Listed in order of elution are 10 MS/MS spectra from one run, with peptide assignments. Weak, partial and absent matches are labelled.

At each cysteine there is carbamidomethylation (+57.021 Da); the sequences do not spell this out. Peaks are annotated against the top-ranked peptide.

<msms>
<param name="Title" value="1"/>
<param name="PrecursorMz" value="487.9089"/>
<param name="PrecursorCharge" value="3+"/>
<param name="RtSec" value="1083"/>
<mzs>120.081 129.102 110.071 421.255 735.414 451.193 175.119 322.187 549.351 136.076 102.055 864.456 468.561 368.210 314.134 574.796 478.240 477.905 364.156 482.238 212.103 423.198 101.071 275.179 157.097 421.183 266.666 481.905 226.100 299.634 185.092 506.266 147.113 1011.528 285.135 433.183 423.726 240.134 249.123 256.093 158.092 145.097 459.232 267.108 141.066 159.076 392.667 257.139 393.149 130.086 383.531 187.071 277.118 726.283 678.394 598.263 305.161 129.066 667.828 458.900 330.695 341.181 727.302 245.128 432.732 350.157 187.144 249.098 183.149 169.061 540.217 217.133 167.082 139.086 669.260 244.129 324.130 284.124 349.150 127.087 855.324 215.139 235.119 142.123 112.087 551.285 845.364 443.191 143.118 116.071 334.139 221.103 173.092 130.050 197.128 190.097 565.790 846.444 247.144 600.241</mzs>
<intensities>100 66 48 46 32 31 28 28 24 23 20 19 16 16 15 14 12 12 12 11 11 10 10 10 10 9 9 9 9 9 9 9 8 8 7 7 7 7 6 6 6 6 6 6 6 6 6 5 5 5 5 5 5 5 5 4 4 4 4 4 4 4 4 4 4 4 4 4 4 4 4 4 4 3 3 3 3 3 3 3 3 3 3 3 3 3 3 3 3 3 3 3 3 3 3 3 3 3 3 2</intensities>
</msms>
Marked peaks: none made
Interpretation: no reliable match

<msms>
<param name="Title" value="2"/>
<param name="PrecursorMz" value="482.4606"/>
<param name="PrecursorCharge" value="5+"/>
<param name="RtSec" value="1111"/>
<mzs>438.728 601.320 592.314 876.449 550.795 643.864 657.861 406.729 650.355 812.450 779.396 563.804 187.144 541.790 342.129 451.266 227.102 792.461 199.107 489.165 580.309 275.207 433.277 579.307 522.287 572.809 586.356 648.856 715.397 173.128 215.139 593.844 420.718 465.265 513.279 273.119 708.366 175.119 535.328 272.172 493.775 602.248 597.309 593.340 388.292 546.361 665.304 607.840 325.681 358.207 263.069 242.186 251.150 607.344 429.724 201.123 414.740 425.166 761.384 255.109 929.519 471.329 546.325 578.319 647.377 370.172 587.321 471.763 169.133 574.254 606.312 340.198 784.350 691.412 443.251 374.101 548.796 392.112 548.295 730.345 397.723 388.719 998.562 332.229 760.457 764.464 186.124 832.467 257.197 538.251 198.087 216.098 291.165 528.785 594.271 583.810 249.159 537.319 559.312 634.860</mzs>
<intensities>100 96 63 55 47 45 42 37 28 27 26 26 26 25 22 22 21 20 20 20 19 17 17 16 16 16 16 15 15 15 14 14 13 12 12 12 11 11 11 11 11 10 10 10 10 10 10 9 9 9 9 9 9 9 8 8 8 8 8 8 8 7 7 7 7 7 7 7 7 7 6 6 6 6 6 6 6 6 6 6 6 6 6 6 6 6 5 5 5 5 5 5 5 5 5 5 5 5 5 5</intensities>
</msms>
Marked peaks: none made
Interpretation: no peptide assigned

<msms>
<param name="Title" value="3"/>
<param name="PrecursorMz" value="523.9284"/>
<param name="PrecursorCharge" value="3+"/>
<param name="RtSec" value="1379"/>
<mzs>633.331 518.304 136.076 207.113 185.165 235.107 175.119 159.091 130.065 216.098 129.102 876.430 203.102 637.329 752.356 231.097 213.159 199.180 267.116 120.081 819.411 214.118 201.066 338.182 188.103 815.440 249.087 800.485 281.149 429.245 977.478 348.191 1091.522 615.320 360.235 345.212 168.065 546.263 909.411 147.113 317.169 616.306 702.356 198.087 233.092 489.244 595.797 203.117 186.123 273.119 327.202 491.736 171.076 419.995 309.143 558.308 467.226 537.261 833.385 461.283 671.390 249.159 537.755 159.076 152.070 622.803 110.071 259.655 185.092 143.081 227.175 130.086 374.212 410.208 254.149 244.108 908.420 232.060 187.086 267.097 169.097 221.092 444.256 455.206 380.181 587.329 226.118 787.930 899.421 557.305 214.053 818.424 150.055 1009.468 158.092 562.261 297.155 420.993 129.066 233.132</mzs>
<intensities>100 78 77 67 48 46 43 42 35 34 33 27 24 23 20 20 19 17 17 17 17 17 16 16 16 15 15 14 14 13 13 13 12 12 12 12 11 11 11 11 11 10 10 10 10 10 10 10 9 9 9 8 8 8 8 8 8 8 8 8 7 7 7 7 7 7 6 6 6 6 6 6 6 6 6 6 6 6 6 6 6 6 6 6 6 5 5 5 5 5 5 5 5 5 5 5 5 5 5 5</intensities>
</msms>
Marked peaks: none made
Interpretation: unidentified

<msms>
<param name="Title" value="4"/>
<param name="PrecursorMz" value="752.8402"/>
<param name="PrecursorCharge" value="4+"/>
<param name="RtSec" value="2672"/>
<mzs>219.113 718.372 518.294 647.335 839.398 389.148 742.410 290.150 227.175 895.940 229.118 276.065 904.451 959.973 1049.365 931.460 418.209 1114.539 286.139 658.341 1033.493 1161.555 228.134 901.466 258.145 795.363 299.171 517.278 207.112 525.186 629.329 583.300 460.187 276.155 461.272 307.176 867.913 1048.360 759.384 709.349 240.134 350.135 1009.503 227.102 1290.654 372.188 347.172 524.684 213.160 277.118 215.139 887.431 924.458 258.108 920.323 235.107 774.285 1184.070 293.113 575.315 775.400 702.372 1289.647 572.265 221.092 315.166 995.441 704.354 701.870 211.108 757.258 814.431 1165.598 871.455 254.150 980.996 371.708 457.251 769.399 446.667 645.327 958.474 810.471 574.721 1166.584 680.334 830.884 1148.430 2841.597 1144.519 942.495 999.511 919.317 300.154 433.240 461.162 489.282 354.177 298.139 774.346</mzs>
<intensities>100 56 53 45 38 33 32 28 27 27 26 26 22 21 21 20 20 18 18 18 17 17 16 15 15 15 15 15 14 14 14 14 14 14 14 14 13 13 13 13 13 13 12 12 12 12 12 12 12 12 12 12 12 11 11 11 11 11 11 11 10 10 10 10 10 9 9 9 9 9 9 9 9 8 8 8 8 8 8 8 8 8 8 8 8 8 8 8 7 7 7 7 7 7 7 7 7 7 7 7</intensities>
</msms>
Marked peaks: none made
Interpretation: not identified

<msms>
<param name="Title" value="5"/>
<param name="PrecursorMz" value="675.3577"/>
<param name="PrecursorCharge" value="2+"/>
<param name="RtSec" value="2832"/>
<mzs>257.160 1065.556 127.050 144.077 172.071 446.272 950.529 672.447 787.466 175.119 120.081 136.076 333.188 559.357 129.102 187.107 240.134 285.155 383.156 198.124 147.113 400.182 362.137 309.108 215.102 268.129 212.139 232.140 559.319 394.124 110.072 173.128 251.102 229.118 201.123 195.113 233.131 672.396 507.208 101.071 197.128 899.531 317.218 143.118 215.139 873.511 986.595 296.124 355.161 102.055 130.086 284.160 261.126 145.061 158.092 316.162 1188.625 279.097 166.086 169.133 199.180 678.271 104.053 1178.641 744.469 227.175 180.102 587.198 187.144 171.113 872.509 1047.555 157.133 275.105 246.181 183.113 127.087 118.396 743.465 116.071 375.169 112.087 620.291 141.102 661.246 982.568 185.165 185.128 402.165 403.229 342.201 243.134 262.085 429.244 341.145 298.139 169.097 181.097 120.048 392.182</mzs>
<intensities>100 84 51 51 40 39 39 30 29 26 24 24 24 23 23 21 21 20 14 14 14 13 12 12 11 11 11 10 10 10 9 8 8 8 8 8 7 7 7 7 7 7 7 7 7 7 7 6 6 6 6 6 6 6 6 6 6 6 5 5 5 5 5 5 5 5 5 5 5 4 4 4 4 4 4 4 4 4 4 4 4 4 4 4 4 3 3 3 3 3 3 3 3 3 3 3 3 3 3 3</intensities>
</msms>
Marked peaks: none made
Interpretation: unknown

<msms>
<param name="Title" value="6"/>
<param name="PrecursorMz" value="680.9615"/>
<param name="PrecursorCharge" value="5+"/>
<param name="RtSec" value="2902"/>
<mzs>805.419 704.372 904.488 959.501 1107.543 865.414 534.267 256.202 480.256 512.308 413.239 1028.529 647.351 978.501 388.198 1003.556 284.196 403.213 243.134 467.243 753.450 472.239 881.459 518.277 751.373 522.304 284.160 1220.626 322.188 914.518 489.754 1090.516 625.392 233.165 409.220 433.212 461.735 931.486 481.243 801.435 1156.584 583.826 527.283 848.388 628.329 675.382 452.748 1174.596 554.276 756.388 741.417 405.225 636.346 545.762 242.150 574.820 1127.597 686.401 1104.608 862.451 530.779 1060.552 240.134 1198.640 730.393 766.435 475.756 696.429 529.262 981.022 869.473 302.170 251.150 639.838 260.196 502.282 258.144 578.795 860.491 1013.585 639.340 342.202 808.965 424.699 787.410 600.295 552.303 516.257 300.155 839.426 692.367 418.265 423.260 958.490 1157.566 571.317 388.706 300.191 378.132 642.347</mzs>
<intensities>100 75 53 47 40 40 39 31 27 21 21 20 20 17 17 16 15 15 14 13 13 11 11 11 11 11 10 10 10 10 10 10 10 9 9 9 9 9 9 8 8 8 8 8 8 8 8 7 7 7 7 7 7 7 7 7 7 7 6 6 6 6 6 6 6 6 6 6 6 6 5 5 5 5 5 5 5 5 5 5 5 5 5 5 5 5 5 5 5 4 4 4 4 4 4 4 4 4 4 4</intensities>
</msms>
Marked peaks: none made
Interpretation: unidentified

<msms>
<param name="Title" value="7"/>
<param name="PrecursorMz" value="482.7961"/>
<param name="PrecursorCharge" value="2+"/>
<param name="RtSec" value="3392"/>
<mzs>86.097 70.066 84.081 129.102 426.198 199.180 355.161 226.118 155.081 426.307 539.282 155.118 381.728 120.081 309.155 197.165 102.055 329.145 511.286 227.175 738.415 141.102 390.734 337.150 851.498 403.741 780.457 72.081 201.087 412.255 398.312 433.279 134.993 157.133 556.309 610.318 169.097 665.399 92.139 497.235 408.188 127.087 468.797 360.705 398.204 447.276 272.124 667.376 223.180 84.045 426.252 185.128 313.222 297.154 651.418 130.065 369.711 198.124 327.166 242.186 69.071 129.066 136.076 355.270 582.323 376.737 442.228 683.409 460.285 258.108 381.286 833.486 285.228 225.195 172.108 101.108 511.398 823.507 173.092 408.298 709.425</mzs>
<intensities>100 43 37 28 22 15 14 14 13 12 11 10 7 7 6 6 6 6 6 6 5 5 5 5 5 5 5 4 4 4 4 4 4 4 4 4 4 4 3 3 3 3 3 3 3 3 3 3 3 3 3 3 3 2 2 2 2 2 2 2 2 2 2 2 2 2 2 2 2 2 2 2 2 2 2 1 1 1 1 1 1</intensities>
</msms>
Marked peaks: none made
Interpretation: unknown

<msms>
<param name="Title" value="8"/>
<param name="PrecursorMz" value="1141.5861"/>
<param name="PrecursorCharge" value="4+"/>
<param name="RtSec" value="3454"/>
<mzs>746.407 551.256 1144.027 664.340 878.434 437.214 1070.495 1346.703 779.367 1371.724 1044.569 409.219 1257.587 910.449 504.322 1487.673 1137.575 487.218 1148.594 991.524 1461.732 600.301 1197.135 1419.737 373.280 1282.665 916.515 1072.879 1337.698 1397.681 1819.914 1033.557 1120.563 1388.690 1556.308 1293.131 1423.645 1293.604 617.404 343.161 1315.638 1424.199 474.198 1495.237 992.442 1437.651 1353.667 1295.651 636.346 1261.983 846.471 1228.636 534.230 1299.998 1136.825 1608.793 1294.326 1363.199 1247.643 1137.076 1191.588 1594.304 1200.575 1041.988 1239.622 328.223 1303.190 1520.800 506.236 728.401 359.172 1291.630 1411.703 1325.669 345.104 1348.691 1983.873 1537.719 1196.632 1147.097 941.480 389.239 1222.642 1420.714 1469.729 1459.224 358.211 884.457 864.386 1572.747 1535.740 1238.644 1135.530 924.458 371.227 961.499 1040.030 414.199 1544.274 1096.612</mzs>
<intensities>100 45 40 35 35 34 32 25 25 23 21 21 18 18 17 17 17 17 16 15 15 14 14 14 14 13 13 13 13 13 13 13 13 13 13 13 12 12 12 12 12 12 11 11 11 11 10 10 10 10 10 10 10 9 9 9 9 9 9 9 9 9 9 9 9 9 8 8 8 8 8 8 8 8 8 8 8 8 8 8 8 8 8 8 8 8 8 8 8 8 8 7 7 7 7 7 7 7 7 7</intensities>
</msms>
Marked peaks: none made
Interpretation: unknown

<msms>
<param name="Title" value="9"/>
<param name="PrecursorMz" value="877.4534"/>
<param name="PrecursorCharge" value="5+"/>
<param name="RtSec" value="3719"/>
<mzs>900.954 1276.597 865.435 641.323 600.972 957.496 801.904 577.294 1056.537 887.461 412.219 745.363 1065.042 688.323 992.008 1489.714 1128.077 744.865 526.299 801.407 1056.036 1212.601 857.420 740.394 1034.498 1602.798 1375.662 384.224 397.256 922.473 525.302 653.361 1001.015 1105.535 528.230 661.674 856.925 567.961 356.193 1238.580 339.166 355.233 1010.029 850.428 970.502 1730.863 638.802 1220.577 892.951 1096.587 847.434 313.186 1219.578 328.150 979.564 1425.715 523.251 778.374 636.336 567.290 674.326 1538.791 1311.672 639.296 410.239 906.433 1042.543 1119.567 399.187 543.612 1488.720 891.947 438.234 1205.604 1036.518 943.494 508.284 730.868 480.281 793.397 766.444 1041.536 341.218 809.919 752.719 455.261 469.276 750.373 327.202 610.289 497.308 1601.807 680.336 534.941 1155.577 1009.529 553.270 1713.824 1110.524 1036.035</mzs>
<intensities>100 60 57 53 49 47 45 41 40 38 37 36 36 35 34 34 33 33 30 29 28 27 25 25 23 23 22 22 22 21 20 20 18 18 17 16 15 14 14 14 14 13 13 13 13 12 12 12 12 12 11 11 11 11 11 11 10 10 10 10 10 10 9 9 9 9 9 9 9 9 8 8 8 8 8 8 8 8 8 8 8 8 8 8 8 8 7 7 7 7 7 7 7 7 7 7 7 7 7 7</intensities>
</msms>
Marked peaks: none made
Interpretation: none found

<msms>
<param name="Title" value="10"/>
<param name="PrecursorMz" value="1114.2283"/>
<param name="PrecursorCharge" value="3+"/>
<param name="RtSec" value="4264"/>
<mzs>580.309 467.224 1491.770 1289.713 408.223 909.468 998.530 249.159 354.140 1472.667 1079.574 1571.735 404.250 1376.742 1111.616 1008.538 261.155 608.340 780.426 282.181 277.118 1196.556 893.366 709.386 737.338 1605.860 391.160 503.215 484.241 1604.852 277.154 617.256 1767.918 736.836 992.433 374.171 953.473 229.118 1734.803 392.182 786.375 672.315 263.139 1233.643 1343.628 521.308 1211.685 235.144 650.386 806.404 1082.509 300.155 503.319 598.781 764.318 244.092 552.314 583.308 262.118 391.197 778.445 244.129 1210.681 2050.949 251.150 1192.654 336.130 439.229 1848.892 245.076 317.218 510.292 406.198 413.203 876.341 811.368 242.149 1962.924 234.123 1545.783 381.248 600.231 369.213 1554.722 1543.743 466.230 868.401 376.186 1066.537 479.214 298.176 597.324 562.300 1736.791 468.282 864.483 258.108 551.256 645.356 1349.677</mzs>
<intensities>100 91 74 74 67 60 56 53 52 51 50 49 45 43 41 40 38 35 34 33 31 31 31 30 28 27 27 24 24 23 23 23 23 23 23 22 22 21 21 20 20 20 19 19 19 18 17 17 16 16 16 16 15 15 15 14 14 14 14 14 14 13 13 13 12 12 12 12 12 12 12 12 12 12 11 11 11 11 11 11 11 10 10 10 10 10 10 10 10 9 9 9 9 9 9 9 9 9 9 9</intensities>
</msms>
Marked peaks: none made
Interpretation: unassigned

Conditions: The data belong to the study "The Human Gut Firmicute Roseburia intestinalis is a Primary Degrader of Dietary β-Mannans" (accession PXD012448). Sample species: Roseburia intestinalis L1-82. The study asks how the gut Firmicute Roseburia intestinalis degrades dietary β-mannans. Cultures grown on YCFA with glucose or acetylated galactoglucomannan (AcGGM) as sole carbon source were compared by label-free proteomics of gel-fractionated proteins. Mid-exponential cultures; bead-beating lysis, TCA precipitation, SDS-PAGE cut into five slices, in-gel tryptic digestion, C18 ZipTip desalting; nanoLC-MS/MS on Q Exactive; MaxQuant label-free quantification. Sample details: strain: L1-82; genome: PRJNA30005; medium: YCFA with 0.5% glucose; time: mid-exponential phase. Peptides were generated by digestion with trypsin. Note that the data were acquired on Q Exactive with HCD fragmentation.